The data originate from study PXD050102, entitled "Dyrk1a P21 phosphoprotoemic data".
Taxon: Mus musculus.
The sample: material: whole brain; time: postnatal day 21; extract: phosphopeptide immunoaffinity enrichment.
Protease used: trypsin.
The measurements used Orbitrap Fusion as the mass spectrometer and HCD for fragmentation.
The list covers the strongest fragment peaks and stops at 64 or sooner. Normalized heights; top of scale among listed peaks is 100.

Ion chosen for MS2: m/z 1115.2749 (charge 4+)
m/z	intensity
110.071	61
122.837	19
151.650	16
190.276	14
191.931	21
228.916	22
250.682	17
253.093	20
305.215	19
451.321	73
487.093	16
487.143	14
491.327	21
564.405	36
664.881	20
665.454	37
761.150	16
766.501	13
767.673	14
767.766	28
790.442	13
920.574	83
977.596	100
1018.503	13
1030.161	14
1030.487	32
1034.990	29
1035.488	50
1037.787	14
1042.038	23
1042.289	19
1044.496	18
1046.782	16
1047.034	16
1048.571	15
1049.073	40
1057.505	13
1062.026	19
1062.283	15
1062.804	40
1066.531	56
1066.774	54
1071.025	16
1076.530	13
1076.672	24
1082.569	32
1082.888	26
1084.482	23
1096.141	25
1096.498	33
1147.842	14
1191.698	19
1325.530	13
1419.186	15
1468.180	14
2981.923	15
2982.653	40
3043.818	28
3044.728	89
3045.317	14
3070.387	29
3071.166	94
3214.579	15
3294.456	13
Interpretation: (+304.21)-RAEETGMS(+79.97)S(+79.97)EDDGLPRS(+79.97)PPEMSLLHDVGPGTTIK(+304.21)
Posterior probability: 30%
Other contenders: (+304.21)-RAEET(+79.97)GMSS(+79.97)EDDGLPRS(+79.97)PPEMSLLHDVGPGTTIK(+304.21) (confidence 15%); (+304.21)-RAEET(+79.97)GMS(+79.97)SEDDGLPRS(+79.97)PPEMSLLHDVGPGTTIK(+304.21) (confidence 15%); (+304.21)-RAEETGMS(+79.97)SEDDGLPRS(+79.97)PPEMS(+79.97)LLHDVGPGTTIK(+304.21) (confidence 5%)
Identified fragments for the first candidate: immonium H at 110.071, cleaved tag at 305.215, y1 at 451.321, y2 at 564.405, y10^2+ at 664.881, y3 at 665.454, y4 at 766.501, b4 at 790.442, y6 at 920.574, y7 at 977.596, y17^2+ at 1048.571, y8 at 1076.672, y9 at 1191.698